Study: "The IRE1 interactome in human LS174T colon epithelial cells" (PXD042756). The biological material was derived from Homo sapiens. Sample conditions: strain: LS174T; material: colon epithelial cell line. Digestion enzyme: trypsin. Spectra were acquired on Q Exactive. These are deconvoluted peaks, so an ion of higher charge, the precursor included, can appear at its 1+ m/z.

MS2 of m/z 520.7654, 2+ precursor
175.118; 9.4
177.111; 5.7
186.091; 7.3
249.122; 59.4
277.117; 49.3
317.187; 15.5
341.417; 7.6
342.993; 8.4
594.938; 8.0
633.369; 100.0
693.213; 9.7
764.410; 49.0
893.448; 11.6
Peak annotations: 175.118 [y1] | 633.369 [y5] | 317.187 [y5(2+)] | 764.410 [y6] | 893.448 [y7] | 277.117 [b2] | 249.122 [a2]
Top hit: FEMPYVVR, confident
Modified residues: none
Backbone bonds with an ion: 4 of 7
Source protein: Protein arginine N-methyltransferase 5 (PRMT5, O14744)
Organism: Homo sapiens
Peptide ends: one end was not made by the enzyme